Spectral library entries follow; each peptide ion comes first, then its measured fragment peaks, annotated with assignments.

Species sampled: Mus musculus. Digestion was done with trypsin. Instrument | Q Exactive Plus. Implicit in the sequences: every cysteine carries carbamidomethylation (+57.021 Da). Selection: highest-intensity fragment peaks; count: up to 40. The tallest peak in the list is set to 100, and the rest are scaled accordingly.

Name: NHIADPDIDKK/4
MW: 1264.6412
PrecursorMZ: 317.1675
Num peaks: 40
88.040 72 immonium D
110.071 23 immonium H
129.102 98 y1-H2O+
129.594 13 y2-NH3++
130.086 33 y1-NH3+
147.112 49 y1+
171.076 23
175.119 19
185.092 26 int DP-CO
193.072 13
201.123 22
213.086 53 int DP
217.136 10
218.056 12
219.079 19
226.117 24
228.097 9
235.082 39 b2-NH3+
239.137 10 y6+++
244.128 20 int DK
252.109 100 b2+
257.196 9 y2-H2O+
265.801 25
275.208 43 y2+
276.165 10
299.162 12
306.155 12
347.227 19
348.166 13 b3-NH3+
358.203 49 y6++
365.192 89 b3+
377.191 20
389.253 34
390.234 21 y3+
402.177 9
436.230 29 b4+
441.197 31 int DPDI
503.320 17 y4+
517.202 9
618.343 32 y5+
Probability: 0.99

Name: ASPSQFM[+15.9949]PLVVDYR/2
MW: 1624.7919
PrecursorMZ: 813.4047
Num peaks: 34
120.081 11 immonium F
129.102 8
129.602 5
136.076 5 immonium Y
147.113 6
151.745 5
175.119 8 y1+
185.092 12 int SP
185.128 5
186.088 7
207.113 11
219.562 7
225.465 5
295.139 22 int PSQ-H2O
313.151 21 int PSQ
338.182 100 y2+
393.996 5
432.226 5
453.208 12 y3+
453.688 5
460.220 7 int PSQF
552.276 24 y4+
633.318 6 y10-H2O++
693.354 8
702.372 10 y12-CH4SO++
705.904 8
734.364 11 y12++
861.485 93 y7+
944.516 23 y8-CH4SO+
1008.527 25 y8+
1091.572 37
1092.602 7
1155.589 22 y9+
1219.657 6
Probability: 0.99

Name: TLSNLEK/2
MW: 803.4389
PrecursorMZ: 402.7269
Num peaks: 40
56.050 10
60.045 9 immonium S
70.066 37
72.081 43
74.061 14 a1+
84.045 31 immonium E-H2O
84.081 36 immonium K-NH3
86.097 100 immonium L/I
87.056 6 immonium N
88.040 6
101.071 16
102.055 15 immonium E
110.072 7
115.087 6
120.081 10
129.102 41 y1-H2O+
130.086 18 y1-NH3+
136.076 21
143.117 6
147.113 32 y1+
158.092 7
173.128 34
175.119 36
187.144 57 a2+
197.128 5 b2-H2O+
201.123 7
202.081 9
204.134 7
215.114 7
215.139 18 b2+
228.134 6
276.155 6 y2+
288.202 15
384.238 6
385.220 6
416.296 6
462.248 7
562.278 8
590.314 23 y5+
691.324 6
Probability: 0.85

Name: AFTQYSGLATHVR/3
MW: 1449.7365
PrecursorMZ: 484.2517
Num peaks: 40
101.071 8 immonium Q
110.071 10 immonium H
119.081 17
120.080 100 immonium F
129.066 4
129.102 10
130.086 4
136.075 19 immonium Y
145.097 6
147.112 9
175.118 17 y1+
185.164 7
191.117 45 a2+
195.076 7
197.128 5
206.125 4 y3++
212.103 5 int TQ-H2O
215.139 5
219.112 12 b2+
223.107 5
230.113 25 int TQ
247.107 5
274.186 7 y2+
292.168 6 y5++
385.520 4
411.246 10 y3+
420.739 5 y8++
466.232 5
502.269 7 y9++
512.292 21 y4+
531.753 4
557.292 7 y10-H2O++
557.787 11 y10-NH3++
583.329 33 y5+
605.286 7
696.414 7 y6+
753.433 17 y7+
819.438 6
840.465 32 y8+
1003.529 28 y9+
Probability: 0.99

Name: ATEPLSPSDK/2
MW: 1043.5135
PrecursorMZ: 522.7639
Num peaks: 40
74.060 19 immonium T
84.045 19 immonium E-H2O
84.081 24 immonium K-NH3
86.097 57 immonium L/I
100.076 14
101.071 13
102.055 59 immonium E
110.071 9
120.081 11
129.102 30 y1-H2O+
130.086 13 y1-NH3+
141.102 10
145.097 29 a2+
147.058 9
147.112 26 y1+
155.081 75 b2-H2O+
159.112 34
169.097 13
173.092 28 b2+
173.128 16 int LS-CO
175.119 16
183.149 10
187.107 10
187.144 31
201.122 8 int LS
209.091 9
213.086 11
262.139 17 y2+
284.123 33 b3-H2O+
294.180 10
372.199 47 y7++
446.223 77 y4+
533.255 54 y5+
597.284 10 int PLSPSD
646.338 19 y6+
675.280 14
675.783 14
743.391 100 y7+
854.424 10 y8-H2O+
872.437 10 y8+
Probability: 0.99